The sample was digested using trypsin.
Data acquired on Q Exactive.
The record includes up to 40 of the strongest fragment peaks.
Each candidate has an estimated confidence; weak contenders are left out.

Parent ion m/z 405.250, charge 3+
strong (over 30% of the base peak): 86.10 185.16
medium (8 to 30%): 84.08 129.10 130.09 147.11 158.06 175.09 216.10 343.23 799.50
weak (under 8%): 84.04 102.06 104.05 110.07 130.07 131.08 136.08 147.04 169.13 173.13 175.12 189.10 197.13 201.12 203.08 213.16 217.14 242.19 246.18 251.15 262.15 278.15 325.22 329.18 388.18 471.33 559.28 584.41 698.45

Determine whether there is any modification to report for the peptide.
No, none.

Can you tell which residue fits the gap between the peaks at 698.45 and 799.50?
The separation is 101.05, consistent with threonine (T) at residue mass 101.05.

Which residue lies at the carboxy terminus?
Lysine, K.

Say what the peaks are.
* 147.11 = y_1 +K
* 246.18 = y_2 +V
* 343.23 = y_3 +P
* 471.33 = y_4 +K
* 584.41 = y_5 +L
* 698.45 = y_6 +N
* 799.50 = y_7 +T
* 213.16 = b_2 +VI
* 129.10 = y_1-H2O
* 130.09 = y_1-NH3
* 325.22 = y_3-H2O
* 185.16 = a_2
* 169.13 = internal-PV-CO
* 173.13 = internal-VT-CO
* 175.09 = internal-CV-CO
* 197.13 = internal-PV
* 201.12 = internal-VT
* 203.08 = internal-CV
* 216.10 = internal-TN
* 242.19 = internal-LK
* 329.18 = internal-TNL
* 84.08 = imm(K-NH3)
* 86.10 = imm(L/I)

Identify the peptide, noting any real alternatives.
VICVTNLKPVK (confident, 99%)

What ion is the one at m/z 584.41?
m/z 584.41 corresponds to y_5, i.e. the last 5 residues (LKPVK), charge 1+.

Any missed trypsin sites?
None present.